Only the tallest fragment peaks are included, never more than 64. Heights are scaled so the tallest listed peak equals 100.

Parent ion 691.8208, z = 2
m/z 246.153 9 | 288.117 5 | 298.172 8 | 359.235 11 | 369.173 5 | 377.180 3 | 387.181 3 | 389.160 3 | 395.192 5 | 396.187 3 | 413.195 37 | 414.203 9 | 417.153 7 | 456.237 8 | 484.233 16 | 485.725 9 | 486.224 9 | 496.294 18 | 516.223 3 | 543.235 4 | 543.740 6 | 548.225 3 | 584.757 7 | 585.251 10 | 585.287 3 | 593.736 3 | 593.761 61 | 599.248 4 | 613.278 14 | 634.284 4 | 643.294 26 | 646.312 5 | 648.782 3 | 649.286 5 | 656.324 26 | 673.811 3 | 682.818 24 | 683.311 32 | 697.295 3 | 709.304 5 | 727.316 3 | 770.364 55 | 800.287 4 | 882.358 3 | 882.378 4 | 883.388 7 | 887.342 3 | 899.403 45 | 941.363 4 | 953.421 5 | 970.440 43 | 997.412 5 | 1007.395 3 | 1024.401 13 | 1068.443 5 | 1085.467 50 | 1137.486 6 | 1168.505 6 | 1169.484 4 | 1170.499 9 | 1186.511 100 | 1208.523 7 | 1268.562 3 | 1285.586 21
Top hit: PVTDAENC(+57.02)HLAR
Reliability: very high
Mods: carbamidomethylation on C8 | Monoisotopic mass: 1381.6408 Da | Mass error: -10.0 ppm | Explained intensity: 89% | Cleavages seen: 11 of 11 | Measured neutral mass: 1381.627 Da | Order taken from the database: none
Peak assignments: 246.153 [y2] | 359.235 [y3] | 496.294 [y4] | 656.324 [y5] | 770.364 [y6] | 899.403 [y7] | 970.440 [y8] | 485.725 [y8++] | 1085.467 [y9] | 543.235 [y9++] | 1186.511 [y10] | 593.761 [y10++] | 1285.586 [y11] | 643.294 [y11++] | 298.172 [b3] | 413.195 [b4] | 484.233 [b5] | 613.278 [b6] | 727.316 [b7] | 887.342 [b8] | 1024.401 [b9] | 1137.486 [b10] | 1208.523 [b11] | 882.378 [y7-NH3] | 953.421 [y8-NH3] | 1068.443 [y9-NH3] | 1168.505 [y10-H2O] | 1169.484 [y10-NH3] | 584.757 [y10-H2O++] | 585.251 [y10-NH3++] | 1268.562 [y11-NH3] | 634.284 [y11-H2O++] | 395.192 [b4-H2O] | 709.304 [b7-H2O] | 456.237 [a5] | 682.818 [precursor-H2O++] | 683.311 [precursor-NH3++] | 288.117 [internal-TDA] | 387.181 [internal-VTDA] | 417.153 [internal-TDAE] | 486.224 [y8++ iso1] | 543.740 [y9++ iso1]

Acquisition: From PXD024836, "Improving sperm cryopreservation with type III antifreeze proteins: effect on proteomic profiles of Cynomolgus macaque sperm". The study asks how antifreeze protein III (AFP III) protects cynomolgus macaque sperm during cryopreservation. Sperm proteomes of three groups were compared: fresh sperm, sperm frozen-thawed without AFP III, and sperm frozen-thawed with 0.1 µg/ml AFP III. Sample details: organism: Macaca fascicularis; material: sperm. The enzyme used for digestion was trypsin. Mass spectrometer: timsTOF Pro.